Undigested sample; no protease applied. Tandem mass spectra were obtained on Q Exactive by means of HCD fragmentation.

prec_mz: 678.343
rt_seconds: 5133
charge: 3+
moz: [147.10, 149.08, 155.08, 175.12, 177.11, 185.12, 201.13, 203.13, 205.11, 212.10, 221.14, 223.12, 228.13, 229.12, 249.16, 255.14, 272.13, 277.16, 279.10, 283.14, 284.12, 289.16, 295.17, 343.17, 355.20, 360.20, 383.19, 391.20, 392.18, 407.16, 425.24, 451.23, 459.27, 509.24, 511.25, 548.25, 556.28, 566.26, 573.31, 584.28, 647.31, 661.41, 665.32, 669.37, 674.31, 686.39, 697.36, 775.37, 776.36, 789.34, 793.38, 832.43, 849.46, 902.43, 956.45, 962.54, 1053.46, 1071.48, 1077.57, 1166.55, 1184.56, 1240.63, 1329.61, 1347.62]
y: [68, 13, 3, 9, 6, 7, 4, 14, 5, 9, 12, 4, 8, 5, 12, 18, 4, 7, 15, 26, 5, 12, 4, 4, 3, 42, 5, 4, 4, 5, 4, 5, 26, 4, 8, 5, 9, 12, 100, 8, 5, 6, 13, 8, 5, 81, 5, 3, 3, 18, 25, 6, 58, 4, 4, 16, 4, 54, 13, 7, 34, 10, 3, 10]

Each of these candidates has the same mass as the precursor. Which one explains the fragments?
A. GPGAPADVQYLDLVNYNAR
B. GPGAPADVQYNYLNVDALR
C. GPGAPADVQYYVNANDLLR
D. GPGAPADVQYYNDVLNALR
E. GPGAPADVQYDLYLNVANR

GPGAPADVQYDLYLNVANR, candidate E.

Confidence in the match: 99%
Assigned peaks:
175.12	y1
289.16	y2
360.20	y3
459.27	y4
573.31	y5
686.39	y6
849.46	y7
425.24	y7²⁺
962.54	y8
1077.57	y9
1240.63	y10
155.08	b2
212.10	b3
283.14	b4
451.23	b6
566.26	b7
665.32	b8
793.38	b9
956.45	b10
1071.48	b11
1184.56	b12
1347.62	b13
272.13	y2-NH3
343.17	y3-NH3
556.28	y5-NH3
669.37	y6-NH3
832.43	y7-NH3
548.25	b7-H2O
647.31	b8-H2O
775.37	b9-H2O
776.36	b9-NH3
1053.46	b11-H2O
1166.55	b12-H2O
1329.61	b13-H2O
255.14	a4
201.13	internal DL-CO
228.13	internal VQ
229.12	internal DL
279.10	internal YD
383.19	internal PADV
391.20	internal VQY
392.18	internal YDL
407.16	internal QYD
509.24	internal PGAPAD
511.25	internal PADVQ
674.31	internal PADVQY